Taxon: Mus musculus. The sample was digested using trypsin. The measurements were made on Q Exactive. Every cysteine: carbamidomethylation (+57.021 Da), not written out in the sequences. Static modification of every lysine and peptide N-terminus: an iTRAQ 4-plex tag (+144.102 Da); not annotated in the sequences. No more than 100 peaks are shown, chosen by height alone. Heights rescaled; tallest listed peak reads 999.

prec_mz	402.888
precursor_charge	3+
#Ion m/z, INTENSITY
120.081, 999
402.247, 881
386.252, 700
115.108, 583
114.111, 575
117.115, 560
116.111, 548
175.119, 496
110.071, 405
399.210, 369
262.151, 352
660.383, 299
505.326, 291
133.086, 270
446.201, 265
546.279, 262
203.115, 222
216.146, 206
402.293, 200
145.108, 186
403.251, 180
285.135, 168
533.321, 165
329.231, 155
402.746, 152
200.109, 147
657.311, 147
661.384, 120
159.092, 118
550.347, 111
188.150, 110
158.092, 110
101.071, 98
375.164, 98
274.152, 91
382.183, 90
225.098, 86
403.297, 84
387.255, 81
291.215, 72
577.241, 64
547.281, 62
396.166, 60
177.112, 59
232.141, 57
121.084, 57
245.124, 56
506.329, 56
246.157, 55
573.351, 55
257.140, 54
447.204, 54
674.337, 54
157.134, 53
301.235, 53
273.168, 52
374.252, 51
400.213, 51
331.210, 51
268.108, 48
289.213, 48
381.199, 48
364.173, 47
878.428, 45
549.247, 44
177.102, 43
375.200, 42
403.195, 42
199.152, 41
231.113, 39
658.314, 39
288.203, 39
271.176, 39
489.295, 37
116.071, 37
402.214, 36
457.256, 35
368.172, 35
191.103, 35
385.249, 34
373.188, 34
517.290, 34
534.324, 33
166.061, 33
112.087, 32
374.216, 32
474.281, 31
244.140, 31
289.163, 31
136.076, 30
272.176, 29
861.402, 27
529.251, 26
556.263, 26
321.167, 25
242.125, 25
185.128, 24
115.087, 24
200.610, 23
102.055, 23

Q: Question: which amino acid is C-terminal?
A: R = arginine.

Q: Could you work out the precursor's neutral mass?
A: A neutral mass of 1205.642 Da follows from (m/z − 1.00728) × 3.

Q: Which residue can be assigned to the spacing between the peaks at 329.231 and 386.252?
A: The gap is 57.021, which matches glycine (G), residue mass 57.021.

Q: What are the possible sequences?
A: ALGFQFHSR
Match confidence: 0.99

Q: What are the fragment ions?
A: 101.071 = Q immonium, 110.071 = H immonium, 112.087 = R-NH3 immonium, 114.111 = reporter, 115.108 = reporter, 116.111 = reporter, 117.115 = reporter, 120.081 = F immonium, 121.084 = F immonium M+1, 145.108 = whole tag, 158.092 = y1-NH3, 175.119 = y1, 188.150 = a1, 191.103 = y3-H2O 2+, 200.109 = y3 2+, 200.610 = y3 2+ M+1, 216.146 = b1, 225.098 = HS internal, 244.140 = y2-H2O, 245.124 = y2-NH3, 257.140 = FH-CO internal, 262.151 = y2, 285.135 = FH internal, 301.235 = a2, 329.231 = b2, 381.199 = y3-H2O, 382.183 = y3-NH3, 386.252 = b3, 387.255 = b3 M+1, 399.210 = y3, 400.213 = y3 M+1, 505.326 = a4, 506.329 = a4 M+1, 529.251 = y4-NH3, 533.321 = b4, 534.324 = b4 M+1, 546.279 = y4, 547.281 = y4 M+1, 657.311 = y5-NH3, 658.314 = y5-NH3 M+1, 674.337 = y5, 861.402 = y7-NH3, 878.428 = y7